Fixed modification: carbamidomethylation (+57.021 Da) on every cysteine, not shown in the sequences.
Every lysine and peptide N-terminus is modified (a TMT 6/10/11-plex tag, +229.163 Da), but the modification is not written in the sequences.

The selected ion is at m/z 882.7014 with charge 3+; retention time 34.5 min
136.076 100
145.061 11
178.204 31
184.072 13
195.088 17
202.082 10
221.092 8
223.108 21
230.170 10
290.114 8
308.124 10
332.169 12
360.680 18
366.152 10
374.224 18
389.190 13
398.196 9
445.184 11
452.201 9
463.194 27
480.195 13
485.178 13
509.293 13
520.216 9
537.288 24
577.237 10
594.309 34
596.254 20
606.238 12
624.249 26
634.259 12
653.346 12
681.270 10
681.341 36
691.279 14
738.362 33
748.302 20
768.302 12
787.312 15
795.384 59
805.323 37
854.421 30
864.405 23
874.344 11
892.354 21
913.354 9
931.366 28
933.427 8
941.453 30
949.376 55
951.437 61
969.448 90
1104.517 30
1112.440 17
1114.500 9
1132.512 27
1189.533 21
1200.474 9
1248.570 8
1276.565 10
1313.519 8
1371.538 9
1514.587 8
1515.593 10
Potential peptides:
* GSYGSGGSSYGSGGGSYGSGGGGGGHGSY 0.99
Modifications: only the fixed ones | Chemical formula: C106[13C]4H153N32[15N]O44 | Monoisotopic mass: 2645.0854 Da | Precursor error: -1.1 ppm | Species: Homo sapiens | Order not fixed by the main ion series: G1-S2, G14-S16, H26-Y29
Assignments:
136.076 100 imm. Y
145.061 11 int GS
178.204 31 unknown
184.072 13 int GSG-H2O
195.088 17 int GH
202.082 10 int GSG
221.092 8 int YG
223.108 21 unknown
230.170 10 tag ion
290.114 8 unknown
308.124 10 y3-H2O+
332.169 12 unknown
360.680 18 unknown
366.152 10 unknown
374.224 18 b2+
389.190 13 unknown
398.196 9 unknown
445.184 11 y4-H2O+
452.201 9 unknown
463.194 27 y4+
480.195 13 unknown
485.178 13 unknown
509.293 13 a3+
520.216 9 y5+
537.288 24 b3+
577.237 10 y6+
594.309 34 b4+
596.254 20 unknown
606.238 12 unknown
624.249 26 unknown
634.259 12 y7+
653.346 12 a5+
681.270 10 unknown
681.341 36 b5+
691.279 14 y8+
738.362 33 b6+
748.302 20 y9+
768.302 12 unknown
787.312 15 y10-H2O+
795.384 59 b7+
805.323 37 y10+
854.421 30 unknown
864.405 23 b8-H2O+
874.344 11 y11-H2O+
892.354 21 y11+
913.354 9 unknown
931.366 28 y12-H2O+
933.427 8 unknown
941.453 30 a9+
949.376 55 y12+
951.437 61 b9-H2O+
969.448 90 b9+
1104.517 30 a10+
1112.440 17 y13+
1114.500 9 b10-H2O+
1132.512 27 b10+
1189.533 21 b11+
1200.474 9 unknown
1248.570 8 a12+
1276.565 10 b12+
1313.519 8 y16+
1371.538 9 unknown
1514.587 8 y19+
1515.593 10 y19+ 13C

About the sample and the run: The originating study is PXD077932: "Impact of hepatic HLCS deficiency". The sample under study is from Mus musculus. The protease used was trypsin. Setup: Orbitrap Fusion Lumos, HCD.